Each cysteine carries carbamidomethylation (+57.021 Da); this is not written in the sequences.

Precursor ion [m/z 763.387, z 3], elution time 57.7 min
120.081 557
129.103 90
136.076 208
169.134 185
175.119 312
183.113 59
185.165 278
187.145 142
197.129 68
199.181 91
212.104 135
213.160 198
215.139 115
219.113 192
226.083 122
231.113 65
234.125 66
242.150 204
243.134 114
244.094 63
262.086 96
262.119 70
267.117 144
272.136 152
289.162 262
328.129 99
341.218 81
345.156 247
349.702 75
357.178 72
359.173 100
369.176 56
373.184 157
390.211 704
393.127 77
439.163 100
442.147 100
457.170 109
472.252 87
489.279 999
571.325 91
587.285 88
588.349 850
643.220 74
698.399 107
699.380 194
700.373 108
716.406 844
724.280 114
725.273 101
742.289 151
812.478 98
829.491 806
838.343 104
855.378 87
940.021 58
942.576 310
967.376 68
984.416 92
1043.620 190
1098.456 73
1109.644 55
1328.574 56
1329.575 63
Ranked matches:
  YMM[Oxidation]NSVLENFTILQVVTNR (0.60)
  YM[Oxidation]MNSVLENFTILQVVTNR (0.40)
Localization is not certain.
Annotated peaks (top candidate):
y4: 489.279
y5: 588.349
y6: 716.406
y7: 829.491
y3: 390.211
Imm-F: 120.081
y1: 175.119
y8: 942.576
int. VL-CO: 185.165
y2: 289.162
Imm-Y: 136.076
int. LQ: 242.150
int. VL: 213.160
y6-NH3: 699.380
y9: 1043.620
y3-NH3: 373.184
y2-NH3: 272.136
b6: 742.289
a2: 267.117
int. TI-CO: 187.145
int. EN-H2O: 226.083
int. TI: 215.139
b6-H2O: 724.280
int. LE: 243.134
y6-H2O: 698.399
b7-NH3: 838.343
b3: 442.147
int. M[Oxidation]N: 262.086
b8: 984.416
y5-NH3: 571.325
y4-NH3: 472.252
b7: 855.378
int. LQV: 341.218
int. MM[Oxidation]N: 393.127
y6-H2O(2+): 349.702
b5: 643.220
b9: 1098.456
int. LEN: 357.178
int. NF: 262.119
int. TI-H2O: 197.129
int. NF-CO: 234.125
int. EN: 244.094
b11-H2O 13C: 1329.575
b11-H2O: 1328.574

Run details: The specimen is from Homo sapiens. Protease: trypsin. Tandem mass spectra were obtained by HCD.